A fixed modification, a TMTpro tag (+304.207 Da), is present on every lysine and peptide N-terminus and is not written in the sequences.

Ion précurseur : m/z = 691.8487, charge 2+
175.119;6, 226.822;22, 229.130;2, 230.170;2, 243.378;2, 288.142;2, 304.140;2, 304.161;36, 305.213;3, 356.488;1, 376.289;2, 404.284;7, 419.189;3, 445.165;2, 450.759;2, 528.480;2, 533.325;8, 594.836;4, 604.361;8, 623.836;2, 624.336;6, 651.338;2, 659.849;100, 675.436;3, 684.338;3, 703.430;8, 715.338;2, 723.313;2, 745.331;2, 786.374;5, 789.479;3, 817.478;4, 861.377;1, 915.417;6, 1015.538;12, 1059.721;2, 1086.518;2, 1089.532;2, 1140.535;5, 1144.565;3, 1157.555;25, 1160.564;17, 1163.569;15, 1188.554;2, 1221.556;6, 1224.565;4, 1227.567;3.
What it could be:
1. VEAVNM[Oxidation]DER (confidence 99%)
Elemental formula: C50[13C]7H96N14[15N]2O21S; Explained intensity: 60%; Bond coverage: 8 of 8; Residues whose order the peaks leave open: none
Explained peaks: 175.119 (y1), 304.161 (y2), 305.213 (tag ion), 376.289 (a1), 404.284 (b1), 419.189 (y3), 533.325 (b2), 604.361 (b3), 659.849 (parent-CH4SO++), 675.436 (a4), 703.430 (b4), 715.338 (y6-CH4SO), 786.374 (y7-CH4SO), 789.479 (a5), 817.478 (b5), 915.417 (y8-CH4SO), 1015.538 (b7-CH4SO)

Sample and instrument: The enzyme used for digestion was trypsin. Spectra were acquired on Orbitrap Fusion Lumos.